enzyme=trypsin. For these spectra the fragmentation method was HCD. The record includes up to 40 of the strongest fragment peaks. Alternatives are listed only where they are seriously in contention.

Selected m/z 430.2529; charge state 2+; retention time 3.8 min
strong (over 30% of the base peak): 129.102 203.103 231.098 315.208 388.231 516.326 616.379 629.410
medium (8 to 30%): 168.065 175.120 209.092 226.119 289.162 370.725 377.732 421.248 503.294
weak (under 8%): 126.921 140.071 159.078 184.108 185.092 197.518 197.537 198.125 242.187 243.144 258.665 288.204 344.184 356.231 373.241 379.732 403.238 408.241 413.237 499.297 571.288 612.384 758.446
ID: TELKVNR
Conf.: almost certain, 99%
Other possibilities: n/a
Modifications: none
Calculated mass: 858.4923 Da
Error: -1.2 ppm
Bond coverage: 6 of 6
Order not shown by the fragments: none
Marked peaks: y5 (629.410); b2 (231.098); y4 (516.326); a2 (203.103); y3 (388.231); y5++ (315.208); y6-H2O++ (370.725); y1 (175.120); prec-H2O++ (421.248); y2 (289.162); int. LK (242.187); y6 (758.446); y4++ (258.665); b3 (344.184); y5-NH3 (612.384); y6++ (379.732); y4-NH3 (499.297)